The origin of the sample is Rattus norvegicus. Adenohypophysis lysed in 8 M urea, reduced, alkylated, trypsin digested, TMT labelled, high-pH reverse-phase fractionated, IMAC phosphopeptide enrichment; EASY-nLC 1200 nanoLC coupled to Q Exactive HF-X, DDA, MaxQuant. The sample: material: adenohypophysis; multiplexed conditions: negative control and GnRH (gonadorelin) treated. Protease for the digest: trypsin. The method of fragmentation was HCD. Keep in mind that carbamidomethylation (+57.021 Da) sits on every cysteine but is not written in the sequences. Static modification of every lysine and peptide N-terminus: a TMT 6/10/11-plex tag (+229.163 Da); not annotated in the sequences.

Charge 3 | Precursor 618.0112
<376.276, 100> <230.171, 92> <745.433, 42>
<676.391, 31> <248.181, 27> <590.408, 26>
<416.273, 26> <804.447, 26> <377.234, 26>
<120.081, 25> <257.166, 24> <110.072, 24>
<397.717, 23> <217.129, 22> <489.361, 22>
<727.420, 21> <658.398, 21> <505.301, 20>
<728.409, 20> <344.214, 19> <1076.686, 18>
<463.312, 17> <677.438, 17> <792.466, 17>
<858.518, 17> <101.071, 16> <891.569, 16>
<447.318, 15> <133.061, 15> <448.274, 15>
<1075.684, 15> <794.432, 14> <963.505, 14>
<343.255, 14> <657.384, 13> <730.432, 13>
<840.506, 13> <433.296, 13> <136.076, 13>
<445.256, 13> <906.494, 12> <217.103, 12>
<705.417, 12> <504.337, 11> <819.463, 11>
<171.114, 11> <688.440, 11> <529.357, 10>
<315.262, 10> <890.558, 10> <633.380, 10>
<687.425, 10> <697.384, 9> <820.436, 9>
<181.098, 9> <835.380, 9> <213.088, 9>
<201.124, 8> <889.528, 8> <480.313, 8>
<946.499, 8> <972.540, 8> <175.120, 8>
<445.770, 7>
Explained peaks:
376.276  y1
489.361  y2
590.408  y3
677.438  y4
792.466  y5
889.528  y6
445.256  y6++
377.234  b1
505.301  b2
705.417  b4
819.463  b5
906.494  b6
963.505  b7
946.499  b7-NH3
101.071  Imm-Q
120.081  Imm-F
230.171  whole tag
Proposed peptide: FQLSNSGPN[Deamidated]STLK - 98%
Bonds covered: 11 of 12; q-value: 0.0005; Precursor neutral mass: 1851.012 Da; Residues the ladder does not order: L3-S4